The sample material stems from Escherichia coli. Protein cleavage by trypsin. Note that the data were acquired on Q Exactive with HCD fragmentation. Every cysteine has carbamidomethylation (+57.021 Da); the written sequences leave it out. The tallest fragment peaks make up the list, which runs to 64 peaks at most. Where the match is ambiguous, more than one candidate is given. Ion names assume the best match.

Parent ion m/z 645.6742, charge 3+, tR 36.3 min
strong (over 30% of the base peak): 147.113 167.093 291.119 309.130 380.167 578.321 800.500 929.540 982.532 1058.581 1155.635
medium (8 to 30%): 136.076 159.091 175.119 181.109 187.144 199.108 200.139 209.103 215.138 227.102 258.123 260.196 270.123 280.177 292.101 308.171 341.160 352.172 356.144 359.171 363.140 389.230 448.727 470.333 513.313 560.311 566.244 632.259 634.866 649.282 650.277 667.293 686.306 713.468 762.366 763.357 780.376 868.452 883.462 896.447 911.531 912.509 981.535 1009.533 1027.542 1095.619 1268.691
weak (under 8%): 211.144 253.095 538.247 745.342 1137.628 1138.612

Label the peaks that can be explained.
147.113 → y1 +K
260.196 → y2 +I
187.144 → y3++ +I
470.333 → y4 +P
713.468 → y6 +SR
800.500 → y7 +S
929.540 → y8 +E
1058.581 → y9 +E
1155.635 → y10 +P
578.321 → y10++
634.866 → y11++ +L
309.130 → b3 +GNH
380.167 → b4 +A
566.244 → b5 +W
667.293 → b6 +T
780.376 → b7 +L
911.531 → y8-H2O
912.509 → y8-NH3
1137.628 → y10-H2O
1138.612 → y10-NH3
291.119 → b3-H2O
292.101 → b3-NH3
363.140 → b4-NH3
649.282 → b6-H2O
762.366 → b7-H2O
763.357 → b7-NH3
352.172 → a4
538.247 → a5
181.109 → HA-CO internal
199.108 → PE-CO internal
209.103 → HA internal
211.144 → LP internal
215.138 → TL internal
227.102 → PE internal
258.123 → AW internal
341.160 → AWT-H2O internal
356.144 → PEE internal
359.171 → AWT internal
686.306 → PEESSR internal
159.091 → W immonium

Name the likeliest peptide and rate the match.
GNHAWTLPEESSRPIIK, 99%